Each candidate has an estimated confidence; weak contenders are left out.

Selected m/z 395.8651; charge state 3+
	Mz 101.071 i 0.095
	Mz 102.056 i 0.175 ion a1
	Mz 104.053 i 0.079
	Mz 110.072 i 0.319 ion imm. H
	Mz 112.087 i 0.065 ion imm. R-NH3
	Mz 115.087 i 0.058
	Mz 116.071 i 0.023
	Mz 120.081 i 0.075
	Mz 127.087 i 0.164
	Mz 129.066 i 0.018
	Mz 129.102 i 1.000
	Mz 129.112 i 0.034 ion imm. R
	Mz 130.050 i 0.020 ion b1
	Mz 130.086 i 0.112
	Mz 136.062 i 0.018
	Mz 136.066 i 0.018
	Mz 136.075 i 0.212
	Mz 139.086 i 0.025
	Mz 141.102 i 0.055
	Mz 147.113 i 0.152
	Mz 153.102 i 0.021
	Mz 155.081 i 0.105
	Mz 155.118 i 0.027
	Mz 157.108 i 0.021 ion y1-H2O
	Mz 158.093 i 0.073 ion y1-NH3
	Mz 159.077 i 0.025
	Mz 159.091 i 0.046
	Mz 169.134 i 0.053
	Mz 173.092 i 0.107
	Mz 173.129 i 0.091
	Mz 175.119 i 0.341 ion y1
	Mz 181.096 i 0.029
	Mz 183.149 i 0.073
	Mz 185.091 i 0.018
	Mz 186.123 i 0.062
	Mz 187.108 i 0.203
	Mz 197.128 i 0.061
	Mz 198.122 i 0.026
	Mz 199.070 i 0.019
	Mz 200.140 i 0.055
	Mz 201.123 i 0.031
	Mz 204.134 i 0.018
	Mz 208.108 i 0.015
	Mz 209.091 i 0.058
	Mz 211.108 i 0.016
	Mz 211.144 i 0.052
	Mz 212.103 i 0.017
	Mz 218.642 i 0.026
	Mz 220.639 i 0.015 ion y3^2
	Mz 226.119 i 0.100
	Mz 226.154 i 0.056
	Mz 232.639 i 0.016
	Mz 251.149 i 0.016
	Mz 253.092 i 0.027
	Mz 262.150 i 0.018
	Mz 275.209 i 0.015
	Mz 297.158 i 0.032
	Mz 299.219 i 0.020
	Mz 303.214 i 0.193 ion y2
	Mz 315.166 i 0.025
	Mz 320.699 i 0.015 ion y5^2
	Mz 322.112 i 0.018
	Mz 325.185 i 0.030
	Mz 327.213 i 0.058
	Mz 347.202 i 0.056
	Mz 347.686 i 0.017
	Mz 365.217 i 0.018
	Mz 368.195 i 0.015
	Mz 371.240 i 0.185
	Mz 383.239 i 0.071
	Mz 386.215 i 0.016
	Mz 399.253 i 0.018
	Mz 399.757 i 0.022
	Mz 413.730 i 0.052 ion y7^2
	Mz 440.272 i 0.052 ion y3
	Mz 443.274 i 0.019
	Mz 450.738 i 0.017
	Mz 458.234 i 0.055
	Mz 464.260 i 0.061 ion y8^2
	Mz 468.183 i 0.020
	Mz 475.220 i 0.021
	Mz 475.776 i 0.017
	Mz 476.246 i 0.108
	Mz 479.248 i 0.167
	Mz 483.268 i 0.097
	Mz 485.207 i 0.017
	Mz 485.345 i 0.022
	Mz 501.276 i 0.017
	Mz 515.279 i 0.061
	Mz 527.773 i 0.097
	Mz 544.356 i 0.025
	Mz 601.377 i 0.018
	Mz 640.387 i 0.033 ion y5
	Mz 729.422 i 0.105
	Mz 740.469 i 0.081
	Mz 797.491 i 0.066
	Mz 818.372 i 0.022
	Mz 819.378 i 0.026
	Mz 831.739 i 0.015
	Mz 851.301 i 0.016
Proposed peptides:
- (+42.01)-SETGESLHKR | 0.99
PTMs: acetylation on the N-terminus
Molecular formula: C48H80N16O19
Monoisotopic mass: 1184.5786 Da
Precursor mass error: -4.3 ppm
Intensity explained: 22%
Bonds covered: 7 of 9
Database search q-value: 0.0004
From protein: Oxysterol binding protein 1 (NCU00579, V5IQK7)
Protein positions: 2-11
Species: Neurospora crassa
Measured neutral mass: 1184.573 Da

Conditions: Source organism: Neurospora crassa. Experimental condition: strain: FGSC 2489; genotype: wild type; medium: Vogel's salts, pre-grown on 2% sucrose; treatment: glucomannodextrins; dose: 2 mM; time: 2 minute. Protein digestion was performed with trypsin. Which instrument? Q Exactive.